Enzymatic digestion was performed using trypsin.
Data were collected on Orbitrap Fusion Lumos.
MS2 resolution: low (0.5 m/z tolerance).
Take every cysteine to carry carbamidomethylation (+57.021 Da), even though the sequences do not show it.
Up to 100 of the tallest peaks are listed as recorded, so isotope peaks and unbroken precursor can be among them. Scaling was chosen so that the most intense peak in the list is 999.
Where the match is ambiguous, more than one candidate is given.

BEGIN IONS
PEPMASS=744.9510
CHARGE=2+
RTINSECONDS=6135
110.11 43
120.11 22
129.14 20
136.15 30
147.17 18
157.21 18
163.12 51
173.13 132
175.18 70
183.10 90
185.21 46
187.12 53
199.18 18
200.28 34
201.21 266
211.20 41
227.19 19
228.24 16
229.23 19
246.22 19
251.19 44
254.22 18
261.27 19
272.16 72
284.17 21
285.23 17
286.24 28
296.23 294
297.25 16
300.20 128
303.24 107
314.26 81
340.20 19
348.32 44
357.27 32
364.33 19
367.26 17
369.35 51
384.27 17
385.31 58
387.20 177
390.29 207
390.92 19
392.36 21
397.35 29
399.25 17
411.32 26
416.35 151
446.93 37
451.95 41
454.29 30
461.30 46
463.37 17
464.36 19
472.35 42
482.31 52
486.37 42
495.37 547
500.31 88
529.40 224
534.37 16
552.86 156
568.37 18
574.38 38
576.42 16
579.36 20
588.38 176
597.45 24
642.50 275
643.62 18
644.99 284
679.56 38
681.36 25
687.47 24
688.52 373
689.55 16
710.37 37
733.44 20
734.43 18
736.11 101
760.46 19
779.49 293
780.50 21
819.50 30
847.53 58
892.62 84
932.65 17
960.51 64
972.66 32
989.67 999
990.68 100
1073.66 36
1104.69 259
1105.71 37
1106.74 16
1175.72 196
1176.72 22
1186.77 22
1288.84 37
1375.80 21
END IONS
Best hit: ISLADPLHLILGAR
Reliability: 0.65
Not ruled out: ISLADPLHLIIGAR (prob. 0.35)
I/L variants: identical fragment masses.
Observed mass: 1487.887 Da
Ion assignments (first sequence):
y9	989.67
y9++	495.37
y13++	688.52
b3-H2O	296.23
y7	779.49
y12++	644.99
y6	642.50
b2	201.21
y10	1104.69
y5	529.40
y7++	390.29
y11	1175.72
y11++	588.38
y10++	552.86
y4	416.35
a2	173.13
y3	303.24
prec-H2O++	736.11
y9 13C	990.68
b2-H2O	183.10
b5	500.31
y8	892.62
b3	314.26
y1	175.18
b9	960.51
b8	847.53
b4	385.31
b5-H2O	482.31
immonium H	110.11
a5	472.35
y10 13C	1105.71
y8++	446.93
b7	710.37
y12	1288.84
b10	1073.66
y9-NH3	972.66
a4	357.27
a8	819.50
b6	597.45
y11 13C	1176.72
b11	1186.77
y13	1375.80
y7 13C	780.50
y2	246.22
y6 13C	643.62